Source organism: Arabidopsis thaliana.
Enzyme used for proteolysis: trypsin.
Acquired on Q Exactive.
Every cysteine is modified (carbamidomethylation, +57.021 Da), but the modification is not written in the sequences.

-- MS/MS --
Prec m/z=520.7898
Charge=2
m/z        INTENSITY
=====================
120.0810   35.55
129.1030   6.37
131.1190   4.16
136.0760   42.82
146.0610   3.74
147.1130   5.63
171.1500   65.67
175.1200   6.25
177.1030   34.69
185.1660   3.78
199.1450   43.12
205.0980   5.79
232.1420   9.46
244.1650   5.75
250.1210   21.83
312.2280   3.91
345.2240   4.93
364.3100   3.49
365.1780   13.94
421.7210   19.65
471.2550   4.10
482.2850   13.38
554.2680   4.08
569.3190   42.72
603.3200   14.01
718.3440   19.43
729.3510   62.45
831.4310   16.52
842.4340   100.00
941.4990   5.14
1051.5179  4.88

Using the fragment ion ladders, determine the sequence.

The precursor at m/z 520.7898, charge 2+, has a neutral mass of 1039.565 Da.

Reading from the C-terminal end, the y series starts at water plus a proton (19.018):
y1 175.1200: +156.1022 = R
y2 232.1420: +57.0220 = G
y3 345.2240: +113.0820 = L/I
y4 482.2850: +137.0610 = H
y5 569.3190: +87.0340 = S
y6 729.3510: +160.0320 = C(+57.02)
y7 842.4340: +113.0830 = L/I
y8 941.4990: +99.0650 = V
Spacing between the final y ion and MH+: 99.07 = V

Start at 1.007 (a proton) and follow the b series from the N-terminus:
b2 199.1450: +198.1377 = perhaps V + V
b3 312.2280: +113.0830 = L/I

Calculated mass 1039.560 Da; matched peptide VVLCSHLGR. Caveat: nothing in these steps tells L from I.

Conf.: high
Marked peaks: 171.1500 is a2; 175.1200 is y1; 199.1450 is b2; 232.1420 is y2; 312.2280 is b3; 345.2240 is y3; 365.1780 is y6(2+); 421.7210 is y7(2+); 471.2550 is y8(2+); 482.2850 is y4; 569.3190 is y5; 729.3510 is y6; 842.4340 is y7; 941.4990 is y8